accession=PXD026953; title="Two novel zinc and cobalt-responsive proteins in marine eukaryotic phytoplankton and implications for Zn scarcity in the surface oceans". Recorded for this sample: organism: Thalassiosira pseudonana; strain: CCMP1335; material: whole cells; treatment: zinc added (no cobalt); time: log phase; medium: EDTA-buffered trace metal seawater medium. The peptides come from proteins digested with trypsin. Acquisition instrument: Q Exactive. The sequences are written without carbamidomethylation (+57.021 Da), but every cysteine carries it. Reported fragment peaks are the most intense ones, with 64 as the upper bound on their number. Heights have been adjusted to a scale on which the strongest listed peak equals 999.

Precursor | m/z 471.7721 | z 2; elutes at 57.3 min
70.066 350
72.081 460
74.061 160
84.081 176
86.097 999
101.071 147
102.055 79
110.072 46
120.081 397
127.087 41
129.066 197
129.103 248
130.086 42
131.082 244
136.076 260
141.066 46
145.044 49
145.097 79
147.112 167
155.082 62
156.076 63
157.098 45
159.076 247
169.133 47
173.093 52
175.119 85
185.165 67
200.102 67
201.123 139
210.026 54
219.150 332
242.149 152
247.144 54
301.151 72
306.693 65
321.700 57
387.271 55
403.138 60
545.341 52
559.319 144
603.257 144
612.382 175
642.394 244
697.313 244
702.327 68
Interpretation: GAATPGTVLR
How sure: 99%
Competing matches: none close
Precursor error: +0.2 ppm
Intensity explained: 42%
Bond coverage: 6 of 9
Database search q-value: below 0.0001
From protein: Chalcone isomerase domain-containing protein (THAPSDRAFT_1254, B8BQE2)
Location: 150-159
Precursor neutral mass: 941.530 Da
Order not fixed by the main ion series: G1-A2, G6-T7, V8-L9
Fragment assignments: 86.097 (immonium L/I), 72.081 (immonium V), 70.066 (immonium P), 642.394 (y6), 129.066 (b2), 74.061 (immonium T), 101.071 (a2), 175.119 (y1), 301.151 (b4), 200.102 (b3), 321.700 (y6^2+), 387.271 (y3), 545.341 (y5)